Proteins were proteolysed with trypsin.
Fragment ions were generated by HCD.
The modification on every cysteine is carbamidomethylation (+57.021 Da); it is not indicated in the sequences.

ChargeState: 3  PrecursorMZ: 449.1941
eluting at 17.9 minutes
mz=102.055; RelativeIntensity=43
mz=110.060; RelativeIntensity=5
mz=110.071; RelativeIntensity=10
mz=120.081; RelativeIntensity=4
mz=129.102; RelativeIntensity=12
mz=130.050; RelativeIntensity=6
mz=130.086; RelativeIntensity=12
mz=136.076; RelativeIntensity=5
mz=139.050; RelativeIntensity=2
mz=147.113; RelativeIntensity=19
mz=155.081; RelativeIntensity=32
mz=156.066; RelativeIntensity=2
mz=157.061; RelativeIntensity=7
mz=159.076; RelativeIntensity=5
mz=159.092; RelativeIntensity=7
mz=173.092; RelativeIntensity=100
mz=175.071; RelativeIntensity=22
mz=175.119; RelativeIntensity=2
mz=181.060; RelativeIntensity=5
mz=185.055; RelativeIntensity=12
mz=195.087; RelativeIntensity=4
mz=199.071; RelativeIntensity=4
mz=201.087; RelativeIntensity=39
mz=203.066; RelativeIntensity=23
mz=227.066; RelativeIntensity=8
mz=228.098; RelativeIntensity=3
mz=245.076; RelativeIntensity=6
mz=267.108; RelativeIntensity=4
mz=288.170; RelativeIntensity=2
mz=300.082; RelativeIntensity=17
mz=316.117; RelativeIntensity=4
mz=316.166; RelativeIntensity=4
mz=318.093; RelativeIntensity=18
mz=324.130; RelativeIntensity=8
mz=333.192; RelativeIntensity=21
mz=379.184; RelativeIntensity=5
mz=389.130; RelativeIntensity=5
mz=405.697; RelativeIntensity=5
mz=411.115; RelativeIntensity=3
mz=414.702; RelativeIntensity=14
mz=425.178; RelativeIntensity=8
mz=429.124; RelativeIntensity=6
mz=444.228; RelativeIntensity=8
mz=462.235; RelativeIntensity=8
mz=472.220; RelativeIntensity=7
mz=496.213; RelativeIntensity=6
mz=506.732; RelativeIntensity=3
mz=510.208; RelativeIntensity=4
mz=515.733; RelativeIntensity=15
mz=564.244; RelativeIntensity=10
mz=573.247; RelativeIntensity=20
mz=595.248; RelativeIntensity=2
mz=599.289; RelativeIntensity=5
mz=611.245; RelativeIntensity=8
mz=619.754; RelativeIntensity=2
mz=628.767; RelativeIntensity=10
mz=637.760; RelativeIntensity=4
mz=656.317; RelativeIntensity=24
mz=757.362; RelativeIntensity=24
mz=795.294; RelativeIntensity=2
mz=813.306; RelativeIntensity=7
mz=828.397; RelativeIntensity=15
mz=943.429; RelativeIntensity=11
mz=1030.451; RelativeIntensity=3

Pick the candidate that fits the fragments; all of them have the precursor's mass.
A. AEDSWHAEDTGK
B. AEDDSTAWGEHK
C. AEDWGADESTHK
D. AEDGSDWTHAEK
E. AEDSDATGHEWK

Chosen: E (AEDSDATGHEWK). Number of matched b and y ions: 11 for A, 10 for B, 7 for C, 7 for D and 17 for E.

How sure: secure
Ion assignments:
- imm(E), 102.055
- imm(H), 110.071
- y1-H2O, 129.102
- y1-NH3, 130.086
- y1, 147.113
- int. TG, 159.076
- imm(W), 159.092
- a2, 173.092
- int. DS-CO, 175.071
- int. DS-H2O, 185.055
- int. GH, 195.087
- b2, 201.087
- int. DS, 203.066
- int. ED-H2O, 227.066
- int. ED, 245.076
- int. HE, 267.108
- int. DSD-H2O, 300.082
- b3, 316.117
- y2-NH3, 316.166
- int. DSD, 318.093
- int. GHE, 324.130
- y2, 333.192
- y6++, 379.184
- int. DSDA, 389.130
- y7-H2O++, 405.697
- y7++, 414.702
- int. TGHE, 425.178
- y3-H2O, 444.228
- y3, 462.235
- y8++, 472.220
- y9-H2O++, 506.732
- int. GHEW, 510.208
- y9++, 515.733
- y10-H2O++, 564.244
- y10++, 573.247
- y4, 599.289
- y11-H2O++, 628.767
- y11++, 637.760
- y5, 656.317
- y6, 757.362
- y7, 828.397
- y8, 943.429
- y9, 1030.451